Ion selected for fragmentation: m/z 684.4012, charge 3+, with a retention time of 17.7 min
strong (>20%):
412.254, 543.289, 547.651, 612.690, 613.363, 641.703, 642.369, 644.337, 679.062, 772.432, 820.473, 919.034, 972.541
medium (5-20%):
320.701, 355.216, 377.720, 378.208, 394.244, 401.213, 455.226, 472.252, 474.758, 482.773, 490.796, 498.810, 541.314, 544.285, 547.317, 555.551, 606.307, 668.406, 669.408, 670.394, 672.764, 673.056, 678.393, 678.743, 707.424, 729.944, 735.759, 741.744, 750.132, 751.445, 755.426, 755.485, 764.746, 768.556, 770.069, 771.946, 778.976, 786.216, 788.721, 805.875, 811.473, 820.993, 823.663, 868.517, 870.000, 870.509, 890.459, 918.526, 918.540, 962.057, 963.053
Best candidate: KSPVPEKTLVSLKTAAPER
Estimated confidence: 0.99
Mods: none; Elemental formula: C91H159N25O28; Theoretical neutral mass: 2050.1786 Da; Error: +1.5 ppm; Explained intensity: 51%; Backbone bonds with an ion: 13 of 18; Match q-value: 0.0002; Protein match: Ladinin-1 (Lad1, P57016); Location: 239-257; Protein's organism: Mus musculus; Order taken from the database: K7-L9, S11-L12, P17-R19
Peaks accounted for: 820.473 y_15(2+), 644.337 y_6, 919.034 y_17(2+) iso1, 412.254 b_4, 772.432 y_7, 641.703 y_18(3+), 612.690 y_17(3+), 972.541 y_9, 543.289 y_5, 918.540 y_17(2+), 401.213 y_3, 678.393 p-H2O(3+), 870.509 y_16(2+) iso1, 962.057 y_18(2+), 394.244 b_4-H2O, 472.252 y_4, 707.424 y_13(2+), 811.473 y_15-H2O(2+), 377.720 y_7-H2O(2+), 490.796 b_9(2+), 870.000 y_16(2+), 455.226 y_4-NH3, 771.946 y_14(2+), 378.208 y_7-NH3(2+)

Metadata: Organism(s): Mus musculus. The sample: material: kidney; extract: endogenous peptide extract. These peptides were analyzed without prior protease digestion. Instrument used: timsTOF HT.